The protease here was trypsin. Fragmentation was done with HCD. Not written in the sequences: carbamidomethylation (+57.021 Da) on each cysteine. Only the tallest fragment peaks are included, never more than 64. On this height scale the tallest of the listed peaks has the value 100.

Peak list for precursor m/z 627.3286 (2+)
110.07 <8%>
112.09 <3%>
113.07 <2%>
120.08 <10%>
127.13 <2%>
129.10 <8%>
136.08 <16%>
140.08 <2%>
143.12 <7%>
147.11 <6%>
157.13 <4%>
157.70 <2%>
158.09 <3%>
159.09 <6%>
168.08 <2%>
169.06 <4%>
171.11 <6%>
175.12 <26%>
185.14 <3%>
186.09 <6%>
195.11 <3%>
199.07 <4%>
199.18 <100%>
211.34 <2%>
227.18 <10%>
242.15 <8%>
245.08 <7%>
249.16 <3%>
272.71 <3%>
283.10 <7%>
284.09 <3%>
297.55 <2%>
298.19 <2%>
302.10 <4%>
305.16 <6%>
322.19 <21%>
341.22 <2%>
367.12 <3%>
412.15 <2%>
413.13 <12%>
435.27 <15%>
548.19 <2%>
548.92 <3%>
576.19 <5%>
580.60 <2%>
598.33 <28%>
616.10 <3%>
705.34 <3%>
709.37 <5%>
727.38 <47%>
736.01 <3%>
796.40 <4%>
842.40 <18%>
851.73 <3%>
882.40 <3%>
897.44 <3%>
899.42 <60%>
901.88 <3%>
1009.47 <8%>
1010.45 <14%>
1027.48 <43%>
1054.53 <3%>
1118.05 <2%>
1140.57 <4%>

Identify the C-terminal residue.
Arginine, written R.

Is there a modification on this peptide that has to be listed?
Yes, specifically deamidation on N5.

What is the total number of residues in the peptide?
Length: 10 residues.

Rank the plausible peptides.
LIQGN(deam)EYIFR
Confidence: near certain
Other contenders: none

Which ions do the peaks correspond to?
imm. R-17	112.09
imm. F	120.08
imm. Y	136.08
y1-17	158.09
y1	175.12
QG internal	186.09
a2	199.18
b2	227.18
IQ internal	242.15
N(deam)E internal	245.08
GN(deam)E-18 internal	284.09
GN(deam)E internal	302.10
y2-17	305.16
y2	322.19
y3	435.27
y4	598.33
y5-18	709.37
y5	727.38
y6	842.40
y7-17	882.40
y7	899.42
y8-18	1009.47
y8-17	1010.45
y8	1027.48
y9	1140.57

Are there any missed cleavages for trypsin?
Missed cleavages: none.